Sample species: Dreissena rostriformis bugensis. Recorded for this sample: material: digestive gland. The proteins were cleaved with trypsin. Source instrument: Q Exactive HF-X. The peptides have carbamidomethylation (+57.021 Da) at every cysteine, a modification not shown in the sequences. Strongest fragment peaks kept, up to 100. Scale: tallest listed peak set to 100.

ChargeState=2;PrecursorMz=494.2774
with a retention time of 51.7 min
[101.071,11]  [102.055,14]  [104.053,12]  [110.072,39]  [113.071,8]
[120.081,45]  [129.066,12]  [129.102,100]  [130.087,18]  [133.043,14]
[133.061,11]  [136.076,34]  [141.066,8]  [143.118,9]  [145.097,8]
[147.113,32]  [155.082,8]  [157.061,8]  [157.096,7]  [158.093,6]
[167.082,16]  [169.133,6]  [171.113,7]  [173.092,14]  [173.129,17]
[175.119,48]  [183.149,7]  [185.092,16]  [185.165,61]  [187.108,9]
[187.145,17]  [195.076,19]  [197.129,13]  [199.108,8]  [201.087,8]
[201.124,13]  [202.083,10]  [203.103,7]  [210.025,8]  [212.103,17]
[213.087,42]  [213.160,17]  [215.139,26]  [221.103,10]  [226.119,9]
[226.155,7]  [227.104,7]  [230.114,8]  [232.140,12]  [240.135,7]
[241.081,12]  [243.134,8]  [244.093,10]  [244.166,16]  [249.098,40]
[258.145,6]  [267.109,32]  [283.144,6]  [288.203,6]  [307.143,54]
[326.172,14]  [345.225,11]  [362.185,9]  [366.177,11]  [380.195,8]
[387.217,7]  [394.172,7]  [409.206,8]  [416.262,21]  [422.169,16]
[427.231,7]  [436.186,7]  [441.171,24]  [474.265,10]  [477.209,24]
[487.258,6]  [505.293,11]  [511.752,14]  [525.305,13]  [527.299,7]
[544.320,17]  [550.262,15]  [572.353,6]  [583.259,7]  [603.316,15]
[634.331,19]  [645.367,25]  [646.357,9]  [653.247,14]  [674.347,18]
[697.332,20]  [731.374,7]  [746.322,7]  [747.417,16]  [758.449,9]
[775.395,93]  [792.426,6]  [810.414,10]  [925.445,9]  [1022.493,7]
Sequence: VITAEEGIR
Certainty: confident, 99%
Mods: none | Chemical formula: C42H74N12O15 | Monoisotopic mass: 986.5397 Da | Share of listed intensity explained: 18% | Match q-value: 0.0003 | Measured neutral mass: 986.540 Da
Explained peaks: 775.395 y7 | 185.165 a2 | 175.119 y1 | 674.347 y6 | 213.160 b2 | 603.316 y5 | 102.055 immonium E | 345.225 y3 | 474.265 y4 | 288.203 y2 | 158.093 y1-17